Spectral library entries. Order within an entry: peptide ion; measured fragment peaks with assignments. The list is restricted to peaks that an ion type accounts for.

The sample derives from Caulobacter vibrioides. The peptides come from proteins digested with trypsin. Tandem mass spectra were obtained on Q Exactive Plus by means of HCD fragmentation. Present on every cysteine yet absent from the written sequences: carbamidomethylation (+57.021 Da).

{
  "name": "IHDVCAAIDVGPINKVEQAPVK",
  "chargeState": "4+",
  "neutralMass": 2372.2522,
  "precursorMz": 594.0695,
  "data": [[251.153, 11, "b2"], [343.235, 51, "y3"], [366.176, 13, "b3"], [465.249, 14, "b4"], [611.862, 47, "y11++"], [625.273, 15, "b5"], [640.371, 100, "y12++"], [696.314, 67, "b6"], [747.422, 70, "y14++"], [747.922, 78, "y14++ isotope"], [767.348, 80, "b7"], [770.444, 14, "y7"], [995.475, 32, "b9"], [1012.584, 12, "y9"]]
}
Match probability: 0.99

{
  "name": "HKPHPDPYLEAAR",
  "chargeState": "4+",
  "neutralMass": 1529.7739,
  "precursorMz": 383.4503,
  "data": [[110.071, 70, "imm(H)"], [136.076, 77, "imm(Y)"], [158.092, 43, "y1-NH3"], [175.119, 87, "y1"], [213.086, 15, "PD internal"], [235.119, 16, "PH internal"], [246.156, 20, "y2"], [317.192, 100, "y3"], [347.673, 20, "b6-H2O++"], [356.678, 47, "b6++"], [405.205, 49, "b7++"], [428.223, 44, "y4-H2O"], [446.235, 99, "y4"], [486.738, 68, "b8++"]]
}
Match probability: 0.99

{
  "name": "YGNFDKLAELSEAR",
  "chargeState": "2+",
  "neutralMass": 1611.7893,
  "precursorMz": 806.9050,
  "data": [[120.081, 4, "imm(F)"], [136.076, 37, "imm(Y)"], [175.119, 29, "y1"], [203.085, 6, "b2-H2O"], [221.092, 14, "b2"], [229.130, 5, "y2-NH3"], [234.125, 5, "NF-CO internal"], [244.129, 5, "DK internal"], [246.156, 50, "y2"], [262.119, 6, "NF internal"], [335.135, 48, "b3"], [377.146, 4, "NFD internal"], [434.166, 4, "GNFD internal"], [454.208, 18, "a4"], [462.231, 17, "y4"], [482.204, 4, "b4"], [508.789, 5, "y9++"], [575.318, 30, "y5"], [580.205, 11, "b5-NH3"], [597.228, 15, "b5"], [639.840, 13, "y11++"], [696.858, 21, "y12++"], [704.357, 36, "y6"], [725.370, 21, "y13++"], [775.393, 100, "y7"], [798.384, 19, "p-NH3++"], [820.394, 10, "b7-H2O"], [838.413, 15, "b7"], [888.480, 83, "y8"], [909.444, 4, "b8"], [1016.573, 38, "y9"], [1131.602, 46, "y10"], [1278.667, 12, "y11"]]
}
Match probability: 0.99